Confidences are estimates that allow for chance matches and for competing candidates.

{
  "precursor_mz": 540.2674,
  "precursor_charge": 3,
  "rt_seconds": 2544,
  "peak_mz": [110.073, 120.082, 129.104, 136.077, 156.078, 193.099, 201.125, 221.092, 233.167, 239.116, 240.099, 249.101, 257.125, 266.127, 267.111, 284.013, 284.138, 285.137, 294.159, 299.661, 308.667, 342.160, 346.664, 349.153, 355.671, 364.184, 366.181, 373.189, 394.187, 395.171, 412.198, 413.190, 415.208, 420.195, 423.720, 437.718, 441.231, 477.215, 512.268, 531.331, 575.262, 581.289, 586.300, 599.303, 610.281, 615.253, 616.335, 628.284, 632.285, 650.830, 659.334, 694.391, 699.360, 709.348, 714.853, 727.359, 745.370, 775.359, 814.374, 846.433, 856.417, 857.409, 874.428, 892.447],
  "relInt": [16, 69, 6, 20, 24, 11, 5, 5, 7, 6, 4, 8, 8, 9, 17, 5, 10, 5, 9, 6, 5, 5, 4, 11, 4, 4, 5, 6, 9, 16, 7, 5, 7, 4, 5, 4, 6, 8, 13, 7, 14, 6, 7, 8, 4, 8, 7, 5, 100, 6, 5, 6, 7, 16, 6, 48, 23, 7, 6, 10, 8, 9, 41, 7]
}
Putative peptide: VGHFASQFLGYQQH
Reliability: secure, 99%
Lower-ranked matches: n/a
Monoisotopic mass: 1617.7688 Da; Error: +7.1 ppm; Intensity explained: 80%; Bonds covered: 11 of 13; Species: Homo sapiens
Ions assigned:
mz,ion
156.078,y1+
284.138,y2+
412.198,y3+
575.262,y4+
632.285,y5+
745.370,y6+
373.189,y6++
892.447,y7+
294.159,b3+
441.231,b4+
512.268,b5+
599.303,b6+
727.359,b7+
364.184,b7++
874.428,b8+
437.718,b8++
266.127,y2-H2O+
267.111,y2-NH3+
394.187,y3-H2O+
395.171,y3-NH3+
615.253,y5-NH3+
581.289,b6-H2O+
709.348,b7-H2O+
355.671,b7-NH3++
856.417,b8-H2O+
857.409,b8-NH3+
659.334,b12-H2O++
129.104,a2+
699.360,a7+
846.433,a8+
257.125,QQ internal
285.137,HF internal
342.160,GHF internal
349.153,GYQ internal
420.195,YQQ internal
477.215,GYQQ internal
110.073,immonium H
120.082,immonium F
136.077,immonium Y

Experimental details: The sample derives from Homo sapiens. The method of fragmentation was HCD.